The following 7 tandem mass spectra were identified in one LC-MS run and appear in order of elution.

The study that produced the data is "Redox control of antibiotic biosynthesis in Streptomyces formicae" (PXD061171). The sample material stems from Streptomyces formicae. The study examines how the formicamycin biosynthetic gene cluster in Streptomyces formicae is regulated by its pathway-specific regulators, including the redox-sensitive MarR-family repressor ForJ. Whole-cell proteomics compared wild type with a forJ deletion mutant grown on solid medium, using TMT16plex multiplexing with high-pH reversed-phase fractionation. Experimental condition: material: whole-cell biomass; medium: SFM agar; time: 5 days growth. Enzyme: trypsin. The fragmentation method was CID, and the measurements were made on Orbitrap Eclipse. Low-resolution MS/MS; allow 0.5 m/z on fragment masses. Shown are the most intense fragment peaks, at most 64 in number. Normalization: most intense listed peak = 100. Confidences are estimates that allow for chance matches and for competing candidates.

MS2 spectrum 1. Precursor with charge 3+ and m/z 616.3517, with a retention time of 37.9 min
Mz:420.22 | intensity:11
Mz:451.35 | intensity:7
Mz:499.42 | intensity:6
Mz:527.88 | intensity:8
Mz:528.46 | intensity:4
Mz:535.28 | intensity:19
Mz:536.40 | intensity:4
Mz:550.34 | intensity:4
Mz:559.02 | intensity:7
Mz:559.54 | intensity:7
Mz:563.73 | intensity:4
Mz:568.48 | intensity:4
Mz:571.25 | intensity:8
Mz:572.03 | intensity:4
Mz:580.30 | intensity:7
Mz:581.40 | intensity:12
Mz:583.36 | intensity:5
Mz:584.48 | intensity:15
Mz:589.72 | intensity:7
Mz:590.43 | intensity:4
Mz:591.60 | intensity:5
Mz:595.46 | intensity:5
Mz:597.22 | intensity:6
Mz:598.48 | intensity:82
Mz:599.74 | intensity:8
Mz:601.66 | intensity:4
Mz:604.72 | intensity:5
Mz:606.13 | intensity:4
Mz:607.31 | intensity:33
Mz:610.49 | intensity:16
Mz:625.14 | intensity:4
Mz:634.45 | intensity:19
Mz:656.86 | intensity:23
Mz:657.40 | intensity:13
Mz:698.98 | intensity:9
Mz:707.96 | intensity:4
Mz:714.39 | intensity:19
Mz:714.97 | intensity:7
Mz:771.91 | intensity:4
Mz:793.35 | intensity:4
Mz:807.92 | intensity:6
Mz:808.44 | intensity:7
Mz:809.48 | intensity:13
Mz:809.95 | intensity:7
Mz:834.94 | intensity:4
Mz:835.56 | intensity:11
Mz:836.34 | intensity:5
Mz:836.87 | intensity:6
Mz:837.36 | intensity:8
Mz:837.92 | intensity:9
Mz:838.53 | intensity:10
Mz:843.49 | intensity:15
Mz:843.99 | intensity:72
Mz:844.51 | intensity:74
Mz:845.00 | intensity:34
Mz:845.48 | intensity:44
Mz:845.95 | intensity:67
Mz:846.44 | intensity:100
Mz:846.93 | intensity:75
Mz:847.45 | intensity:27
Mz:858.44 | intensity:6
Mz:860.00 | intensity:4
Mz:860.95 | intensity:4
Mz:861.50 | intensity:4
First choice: [TMTpro]-DDNGSGGGK[TMTpro]K[TMTpro], fairly confident, 90%
Modifications: a TMTpro tag on the N-terminus, a TMTpro tag on K9 and a TMTpro tag on K10
Intensity explained: 12%
Backbone bonds with an ion: 5 of 9
Precursor neutral mass: 1846.033 Da
Residues whose order the peaks leave open: G4-S5, G6-K9
Assignments: 656.86 y8++, 714.39 y9++, 535.28 b2, 610.49 precursor-H2O+++, 420.22 b1, 698.98 b9++, 599.74 y7++, 527.88 y5++, 451.35 y1, 536.40 b2 isotope, 793.35 b5

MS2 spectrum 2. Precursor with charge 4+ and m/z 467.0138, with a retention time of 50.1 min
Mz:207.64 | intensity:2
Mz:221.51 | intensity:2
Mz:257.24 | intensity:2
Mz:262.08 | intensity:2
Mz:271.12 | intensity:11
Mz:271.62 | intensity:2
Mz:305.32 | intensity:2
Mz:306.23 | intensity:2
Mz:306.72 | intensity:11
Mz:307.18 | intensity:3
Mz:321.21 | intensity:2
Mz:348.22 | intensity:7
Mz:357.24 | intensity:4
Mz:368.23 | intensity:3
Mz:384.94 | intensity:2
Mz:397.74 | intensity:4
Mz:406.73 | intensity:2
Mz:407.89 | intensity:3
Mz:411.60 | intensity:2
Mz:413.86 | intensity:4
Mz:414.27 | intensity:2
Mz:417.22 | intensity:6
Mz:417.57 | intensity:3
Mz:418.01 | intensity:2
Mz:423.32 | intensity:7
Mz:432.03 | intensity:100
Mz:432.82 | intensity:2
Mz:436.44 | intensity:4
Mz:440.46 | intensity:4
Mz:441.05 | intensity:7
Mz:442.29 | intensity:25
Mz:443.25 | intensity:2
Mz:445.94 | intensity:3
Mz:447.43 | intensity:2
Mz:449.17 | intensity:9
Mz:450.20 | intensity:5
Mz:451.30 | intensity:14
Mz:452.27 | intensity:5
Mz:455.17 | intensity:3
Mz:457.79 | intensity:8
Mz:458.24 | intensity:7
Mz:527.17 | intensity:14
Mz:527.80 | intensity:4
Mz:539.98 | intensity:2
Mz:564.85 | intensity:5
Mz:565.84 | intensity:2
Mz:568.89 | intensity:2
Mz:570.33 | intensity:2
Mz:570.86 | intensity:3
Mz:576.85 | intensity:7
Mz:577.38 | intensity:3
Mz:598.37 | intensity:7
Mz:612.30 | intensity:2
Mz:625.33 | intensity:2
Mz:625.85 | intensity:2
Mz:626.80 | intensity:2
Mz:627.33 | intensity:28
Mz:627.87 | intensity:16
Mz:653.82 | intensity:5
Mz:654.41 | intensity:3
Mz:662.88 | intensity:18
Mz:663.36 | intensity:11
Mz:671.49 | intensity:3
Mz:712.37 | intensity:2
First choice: [TMTpro]-HVATVC[Carbamidomethyl]ASHFK[TMTpro], confident, 99%
Modifications: a TMTpro tag on the N-terminus, carbamidomethylation on C6 and a TMTpro tag on K11
Intensity explained: 31%
Backbone bonds with an ion: 6 of 10
Precursor neutral mass: 1864.026 Da
Residues whose order the peaks leave open: T4-V5, C6-H9
Assignments: 627.33 y8++, 442.29 b1, 662.88 y9++, 451.30 y1, 527.17 y6++, 306.72 b3++, 271.12 b2++, 598.37 y2, 452.27 y1 isotope, 443.25 b1 isotope, 612.30 b3

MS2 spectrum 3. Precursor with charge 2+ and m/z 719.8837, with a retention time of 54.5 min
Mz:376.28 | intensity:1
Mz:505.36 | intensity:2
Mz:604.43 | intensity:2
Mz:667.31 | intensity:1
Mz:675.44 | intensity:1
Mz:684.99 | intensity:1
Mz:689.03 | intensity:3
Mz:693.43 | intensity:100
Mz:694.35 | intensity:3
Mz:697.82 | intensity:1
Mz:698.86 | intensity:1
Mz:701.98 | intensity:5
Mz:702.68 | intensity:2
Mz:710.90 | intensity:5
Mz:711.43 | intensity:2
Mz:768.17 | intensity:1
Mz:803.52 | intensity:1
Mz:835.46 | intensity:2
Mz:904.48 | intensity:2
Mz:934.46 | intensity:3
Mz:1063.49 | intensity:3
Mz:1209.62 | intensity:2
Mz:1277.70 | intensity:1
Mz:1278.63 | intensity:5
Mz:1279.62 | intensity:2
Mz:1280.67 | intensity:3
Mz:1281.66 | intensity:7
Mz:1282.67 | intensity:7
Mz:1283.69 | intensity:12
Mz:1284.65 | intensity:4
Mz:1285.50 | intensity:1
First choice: [TMTpro]-AEVAQTWSSR, fairly confident, 90%
Modifications: a TMTpro tag on the N-terminus
Intensity explained: 10%
Backbone bonds with an ion: 5 of 9
Precursor neutral mass: 1437.753 Da
Residues whose order the peaks leave open: T6-R10
Assignments: 710.90 precursor-H2O++, 1063.49 y9, 934.46 y8, 505.36 b2, 604.43 b3, 803.52 b5, 675.44 b4, 376.28 b1

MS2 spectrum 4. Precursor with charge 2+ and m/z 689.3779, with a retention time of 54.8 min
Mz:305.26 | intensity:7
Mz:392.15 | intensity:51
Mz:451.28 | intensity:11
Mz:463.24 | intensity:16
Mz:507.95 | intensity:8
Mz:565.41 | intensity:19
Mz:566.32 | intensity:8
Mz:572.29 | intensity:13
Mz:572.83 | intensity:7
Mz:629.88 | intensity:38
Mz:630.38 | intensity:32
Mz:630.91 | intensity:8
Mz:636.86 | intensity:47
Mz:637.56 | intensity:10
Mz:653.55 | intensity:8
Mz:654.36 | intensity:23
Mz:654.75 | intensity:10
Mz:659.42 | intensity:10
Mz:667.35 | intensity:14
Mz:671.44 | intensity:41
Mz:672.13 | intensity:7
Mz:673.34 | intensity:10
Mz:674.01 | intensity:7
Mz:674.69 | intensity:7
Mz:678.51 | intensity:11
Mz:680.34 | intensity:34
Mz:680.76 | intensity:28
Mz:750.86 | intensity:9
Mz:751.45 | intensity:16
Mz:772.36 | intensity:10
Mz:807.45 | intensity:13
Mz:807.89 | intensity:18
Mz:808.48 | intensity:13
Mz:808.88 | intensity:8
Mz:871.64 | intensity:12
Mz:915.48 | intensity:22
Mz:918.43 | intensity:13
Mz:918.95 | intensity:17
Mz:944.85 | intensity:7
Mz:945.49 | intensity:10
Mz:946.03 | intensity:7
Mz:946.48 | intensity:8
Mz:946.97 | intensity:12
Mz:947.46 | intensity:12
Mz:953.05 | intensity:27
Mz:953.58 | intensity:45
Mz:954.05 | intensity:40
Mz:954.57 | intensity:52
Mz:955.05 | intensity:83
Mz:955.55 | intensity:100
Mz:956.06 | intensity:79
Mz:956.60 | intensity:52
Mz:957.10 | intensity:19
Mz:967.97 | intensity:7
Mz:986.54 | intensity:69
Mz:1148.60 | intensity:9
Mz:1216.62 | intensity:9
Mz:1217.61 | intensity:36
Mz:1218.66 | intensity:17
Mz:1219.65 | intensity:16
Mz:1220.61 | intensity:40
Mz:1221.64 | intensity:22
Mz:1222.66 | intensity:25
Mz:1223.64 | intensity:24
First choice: [TMTpro]-GTPIVVDC[Carbamidomethyl]GR, fairly confident, 90%
Modifications: a TMTpro tag on the N-terminus and carbamidomethylation on C8
Intensity explained: 15%
Backbone bonds with an ion: 5 of 9
Precursor neutral mass: 1376.741 Da
Residues whose order the peaks leave open: G1-T2, P3-I4, C8-R10
Assignments: 986.54 b7, 392.15 y3, 680.34 precursor-H2O++, 915.48 y8, 463.24 b2, 871.64 b6, 772.36 b5, 673.34 b4

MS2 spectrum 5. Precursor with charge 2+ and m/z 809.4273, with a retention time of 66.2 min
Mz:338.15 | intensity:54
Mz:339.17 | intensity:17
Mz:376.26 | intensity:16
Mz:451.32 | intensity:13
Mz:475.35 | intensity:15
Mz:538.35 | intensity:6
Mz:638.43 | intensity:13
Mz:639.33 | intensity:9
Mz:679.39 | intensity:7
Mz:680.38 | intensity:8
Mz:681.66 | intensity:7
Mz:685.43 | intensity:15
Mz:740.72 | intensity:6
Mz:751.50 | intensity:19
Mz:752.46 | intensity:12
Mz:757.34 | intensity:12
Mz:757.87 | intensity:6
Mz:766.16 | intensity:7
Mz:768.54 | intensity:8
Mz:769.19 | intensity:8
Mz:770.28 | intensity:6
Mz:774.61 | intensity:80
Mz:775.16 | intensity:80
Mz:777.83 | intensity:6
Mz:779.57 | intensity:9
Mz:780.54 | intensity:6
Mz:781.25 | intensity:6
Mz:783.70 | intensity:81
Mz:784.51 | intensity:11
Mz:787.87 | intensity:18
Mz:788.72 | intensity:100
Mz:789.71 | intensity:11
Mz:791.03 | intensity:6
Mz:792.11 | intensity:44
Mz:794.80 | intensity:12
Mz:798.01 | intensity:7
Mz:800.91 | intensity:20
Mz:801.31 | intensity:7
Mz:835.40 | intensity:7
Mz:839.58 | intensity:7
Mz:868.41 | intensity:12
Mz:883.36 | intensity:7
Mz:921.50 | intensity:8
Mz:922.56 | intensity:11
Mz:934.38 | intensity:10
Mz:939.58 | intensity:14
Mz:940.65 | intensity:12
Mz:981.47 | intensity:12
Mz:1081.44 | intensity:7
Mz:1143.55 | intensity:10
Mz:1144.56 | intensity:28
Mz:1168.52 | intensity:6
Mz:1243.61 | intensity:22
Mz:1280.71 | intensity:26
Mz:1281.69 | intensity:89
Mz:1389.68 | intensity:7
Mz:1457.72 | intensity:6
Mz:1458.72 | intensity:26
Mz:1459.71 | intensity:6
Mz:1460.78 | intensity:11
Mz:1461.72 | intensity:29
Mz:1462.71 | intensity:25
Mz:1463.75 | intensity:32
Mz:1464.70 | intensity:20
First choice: [TMTpro]-AVYLSTPEDYR, fairly confident, 90%
Modifications: a TMTpro tag on the N-terminus
Intensity explained: 16%
Backbone bonds with an ion: 6 of 10
Precursor neutral mass: 1616.840 Da
Residues whose order the peaks leave open: S5-T6, P7-D9, Y10-R11
Assignments: 338.15 y2, 1280.71 b9, 751.50 b4, 376.26 b1, 475.35 b2, 939.58 b6, 638.43 b3, 752.46 b4 isotope, 1143.55 y9, 921.50 b6-H2O, 679.39 y5

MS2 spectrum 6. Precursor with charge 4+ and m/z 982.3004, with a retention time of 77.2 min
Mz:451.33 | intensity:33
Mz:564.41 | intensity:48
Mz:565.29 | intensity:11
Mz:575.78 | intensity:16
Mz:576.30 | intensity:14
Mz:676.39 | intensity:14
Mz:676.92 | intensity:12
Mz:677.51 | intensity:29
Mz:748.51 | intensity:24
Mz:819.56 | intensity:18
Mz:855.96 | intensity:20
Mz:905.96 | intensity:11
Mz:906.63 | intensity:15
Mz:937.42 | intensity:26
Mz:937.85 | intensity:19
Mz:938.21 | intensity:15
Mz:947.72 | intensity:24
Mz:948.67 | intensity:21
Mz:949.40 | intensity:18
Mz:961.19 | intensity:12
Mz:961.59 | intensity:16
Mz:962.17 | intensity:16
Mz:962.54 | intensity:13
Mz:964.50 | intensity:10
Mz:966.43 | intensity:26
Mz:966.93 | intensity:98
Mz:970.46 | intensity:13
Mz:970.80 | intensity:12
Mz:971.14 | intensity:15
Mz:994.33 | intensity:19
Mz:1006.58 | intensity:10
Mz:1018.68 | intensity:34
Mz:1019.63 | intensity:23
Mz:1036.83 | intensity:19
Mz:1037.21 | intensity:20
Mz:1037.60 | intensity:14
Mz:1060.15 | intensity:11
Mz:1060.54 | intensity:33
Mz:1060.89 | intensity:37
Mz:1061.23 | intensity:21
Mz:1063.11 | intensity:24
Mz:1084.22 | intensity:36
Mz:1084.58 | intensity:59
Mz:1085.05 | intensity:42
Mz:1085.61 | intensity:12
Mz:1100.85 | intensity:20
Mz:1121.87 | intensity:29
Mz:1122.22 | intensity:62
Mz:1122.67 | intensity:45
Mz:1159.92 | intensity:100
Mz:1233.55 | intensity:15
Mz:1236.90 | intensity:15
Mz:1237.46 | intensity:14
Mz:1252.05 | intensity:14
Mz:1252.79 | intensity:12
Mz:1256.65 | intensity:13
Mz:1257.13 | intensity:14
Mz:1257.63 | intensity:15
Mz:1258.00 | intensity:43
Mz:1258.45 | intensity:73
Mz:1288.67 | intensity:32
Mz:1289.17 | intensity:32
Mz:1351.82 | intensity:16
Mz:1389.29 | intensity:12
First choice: [TMTpro]-EVGQK[TMTpro]PEGYLTISGTSM[Oxidation]ATPHVAGAAAILK[TMTpro], confident, 99%
Modifications: a TMTpro tag on the N-terminus, a TMTpro tag on K5, oxidation on M17 and a TMTpro tag on K30
Intensity explained: 27%
Backbone bonds with an ion: 11 of 29
Precursor neutral mass: 3925.172 Da
Residues whose order the peaks leave open: E1-K5, P6-T11, I12-T15, S16-T19, P20-V22, G24-A25
Assignments: 564.41 y2, 1085.05 b15++, 1084.22 b27+++, 1018.68 y8, 1060.54 b26+++, 451.33 y1, 1288.67 b19++, 677.51 y3, 748.51 y4, 947.72 y7, 1019.63 y8 isotope, 819.56 y5, 575.78 b5++, 1351.82 y11, 676.39 y11++, 905.96 b11++, 565.29 y2 isotope

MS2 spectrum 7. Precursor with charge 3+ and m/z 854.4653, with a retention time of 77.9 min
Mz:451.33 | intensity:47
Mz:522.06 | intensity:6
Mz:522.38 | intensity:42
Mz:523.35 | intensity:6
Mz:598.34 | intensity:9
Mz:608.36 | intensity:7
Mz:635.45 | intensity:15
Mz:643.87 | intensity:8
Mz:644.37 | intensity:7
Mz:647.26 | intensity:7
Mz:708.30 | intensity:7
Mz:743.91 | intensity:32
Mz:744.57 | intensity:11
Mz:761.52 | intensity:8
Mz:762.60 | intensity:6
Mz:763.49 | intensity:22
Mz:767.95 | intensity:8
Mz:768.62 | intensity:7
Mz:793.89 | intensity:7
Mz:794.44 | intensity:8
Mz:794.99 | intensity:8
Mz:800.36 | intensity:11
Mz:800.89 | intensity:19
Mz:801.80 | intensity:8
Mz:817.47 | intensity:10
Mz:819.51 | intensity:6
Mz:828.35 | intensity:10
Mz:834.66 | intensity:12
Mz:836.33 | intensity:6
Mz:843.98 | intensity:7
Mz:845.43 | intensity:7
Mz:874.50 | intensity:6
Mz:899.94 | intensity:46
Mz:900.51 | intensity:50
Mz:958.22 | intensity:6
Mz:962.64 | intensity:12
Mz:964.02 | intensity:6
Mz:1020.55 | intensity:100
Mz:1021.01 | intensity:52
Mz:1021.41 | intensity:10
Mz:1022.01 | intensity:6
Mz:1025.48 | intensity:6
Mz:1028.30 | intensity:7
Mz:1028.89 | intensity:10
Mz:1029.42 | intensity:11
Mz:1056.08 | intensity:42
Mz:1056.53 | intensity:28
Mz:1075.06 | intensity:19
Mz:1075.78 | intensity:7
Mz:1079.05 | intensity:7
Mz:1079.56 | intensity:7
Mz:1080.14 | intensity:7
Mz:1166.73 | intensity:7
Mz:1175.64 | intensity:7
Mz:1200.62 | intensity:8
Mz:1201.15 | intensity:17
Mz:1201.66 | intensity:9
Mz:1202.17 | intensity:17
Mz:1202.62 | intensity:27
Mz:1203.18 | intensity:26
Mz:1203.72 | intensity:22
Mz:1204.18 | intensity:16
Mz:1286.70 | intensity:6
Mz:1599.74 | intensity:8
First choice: [TMTpro]-NNNPGEVDAAEALQAQLAK[TMTpro], confident, 99%
Modifications: a TMTpro tag on the N-terminus and a TMTpro tag on K19
Intensity explained: 48%
Backbone bonds with an ion: 12 of 18
Precursor neutral mass: 2560.374 Da
Residues whose order the peaks leave open: N1-N3, P4-V7, D8-A9
Assignments: 1020.55 b17++, 451.33 y1, 899.94 b15++, 522.38 y2, 1056.08 b18++, 743.91 b12++, 763.49 y4, 800.89 b13++, 635.45 y3, 962.64 y6, 834.66 y5, 1029.42 b7, 817.47 y5-NH3, 1599.74 b13, 643.87 b10++, 708.30 b11++, 608.36 b9++, 647.26 b3, 1075.78 y7, 964.02 b16++, 958.22 y16++, 523.35 y2 isotope, 1286.70 b10